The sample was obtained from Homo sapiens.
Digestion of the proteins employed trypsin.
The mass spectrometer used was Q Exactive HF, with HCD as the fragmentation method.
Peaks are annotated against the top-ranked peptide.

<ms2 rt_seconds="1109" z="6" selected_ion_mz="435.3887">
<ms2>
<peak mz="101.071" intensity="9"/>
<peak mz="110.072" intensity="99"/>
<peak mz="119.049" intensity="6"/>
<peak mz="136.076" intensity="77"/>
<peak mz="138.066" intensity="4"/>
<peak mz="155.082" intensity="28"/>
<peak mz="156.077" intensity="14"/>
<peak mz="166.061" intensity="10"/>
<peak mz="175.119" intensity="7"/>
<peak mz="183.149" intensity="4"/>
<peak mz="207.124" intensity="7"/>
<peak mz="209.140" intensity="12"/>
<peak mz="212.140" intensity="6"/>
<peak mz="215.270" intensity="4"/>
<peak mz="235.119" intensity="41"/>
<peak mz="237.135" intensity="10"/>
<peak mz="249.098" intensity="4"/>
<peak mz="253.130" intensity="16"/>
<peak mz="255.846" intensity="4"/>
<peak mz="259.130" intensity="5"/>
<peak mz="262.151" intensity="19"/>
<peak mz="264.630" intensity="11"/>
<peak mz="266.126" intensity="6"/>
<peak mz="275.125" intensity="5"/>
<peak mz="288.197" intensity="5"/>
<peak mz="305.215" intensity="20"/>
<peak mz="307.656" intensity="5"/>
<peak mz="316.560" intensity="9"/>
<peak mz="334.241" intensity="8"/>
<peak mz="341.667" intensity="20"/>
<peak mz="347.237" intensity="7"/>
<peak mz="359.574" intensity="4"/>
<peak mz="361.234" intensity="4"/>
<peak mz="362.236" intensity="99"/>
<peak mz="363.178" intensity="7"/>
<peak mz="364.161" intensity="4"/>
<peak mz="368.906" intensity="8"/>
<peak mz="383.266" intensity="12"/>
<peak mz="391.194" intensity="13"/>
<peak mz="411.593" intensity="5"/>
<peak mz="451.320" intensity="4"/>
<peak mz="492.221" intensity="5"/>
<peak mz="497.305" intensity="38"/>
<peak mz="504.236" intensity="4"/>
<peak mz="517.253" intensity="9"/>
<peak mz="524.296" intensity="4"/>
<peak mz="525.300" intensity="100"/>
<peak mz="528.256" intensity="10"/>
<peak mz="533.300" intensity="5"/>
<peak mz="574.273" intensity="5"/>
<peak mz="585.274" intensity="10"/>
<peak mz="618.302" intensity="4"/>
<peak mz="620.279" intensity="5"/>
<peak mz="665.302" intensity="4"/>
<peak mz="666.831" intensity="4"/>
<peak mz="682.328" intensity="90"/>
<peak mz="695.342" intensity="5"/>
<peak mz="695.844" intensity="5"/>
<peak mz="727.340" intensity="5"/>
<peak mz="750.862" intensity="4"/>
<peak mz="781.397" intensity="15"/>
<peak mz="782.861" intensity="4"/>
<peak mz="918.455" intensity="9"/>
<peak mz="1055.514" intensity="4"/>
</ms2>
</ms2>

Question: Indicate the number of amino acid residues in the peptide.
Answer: Peptide length = 21 residues.

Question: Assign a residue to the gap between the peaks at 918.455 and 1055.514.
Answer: The spacing comes out at 137.059. That corresponds to histidine (H), residue mass 137.059.

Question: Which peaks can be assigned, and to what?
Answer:
- y1 +R, 175.119
- y2 +S, 262.151
- y3 +E, 391.194
- y4 +H, 528.256
- y4++, 264.630
- y5 +G, 585.274
- y6 +P, 682.328
- y6++, 341.667
- y7 +V, 781.397
- y8 +H, 918.455
- y9 +H, 1055.514
- y13++, 727.340
- b1 +(tmtpro)-G, 362.236
- b2 +Y, 525.300
- y6-NH3, 665.302
- y13-CH4SO++, 695.342
- y14-NH3++, 782.861
- a1, 334.241
- a2, 497.305
- int. GP, 155.082
- int. PH-CO, 207.124
- int. HV-CO, 209.140
- int. PH, 235.119
- int. HV, 237.135
- int. HQ, 266.126
- int. HH, 275.125
- int. PHQ, 363.178
- int. PPHQG, 517.253
- imm(Q), 101.071
- imm(H), 110.072
- imm(Y), 136.076
- tag ion, 305.215
- y13-CH4SO++ iso1, 695.844

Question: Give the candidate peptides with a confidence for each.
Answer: (tmtpro)-GYLGPPHQGPPM(ox)HHVPGHESR
Estimated probability: 99%